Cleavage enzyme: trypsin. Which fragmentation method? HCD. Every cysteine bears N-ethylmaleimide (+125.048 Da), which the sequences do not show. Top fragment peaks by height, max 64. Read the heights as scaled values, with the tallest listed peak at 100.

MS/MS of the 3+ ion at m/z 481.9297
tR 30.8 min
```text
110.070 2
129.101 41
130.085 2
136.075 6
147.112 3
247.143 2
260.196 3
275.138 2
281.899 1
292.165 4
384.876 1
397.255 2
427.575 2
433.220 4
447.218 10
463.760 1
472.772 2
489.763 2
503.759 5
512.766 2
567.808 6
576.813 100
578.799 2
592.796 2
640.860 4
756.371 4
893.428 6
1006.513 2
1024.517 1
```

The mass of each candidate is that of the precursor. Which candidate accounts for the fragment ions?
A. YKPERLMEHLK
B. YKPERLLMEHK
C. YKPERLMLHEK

Answer: A, YKPERLMEHLK.

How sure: 0.99
Matched peaks:
  147.11 y1+
  260.20 y2+
  397.26 y3+
  463.76 y7++
  576.81 y9++
  384.88 y9+++
  640.86 y10++
  427.58 y10+++
  292.17 b2+
  592.80 b9++
  129.10 y1-H2O+
  130.09 y1-NH3+
  567.81 y9-H2O++
  275.14 b2-NH3+
  756.37 internal-PERLME
  110.07 immonium H
  136.08 immonium Y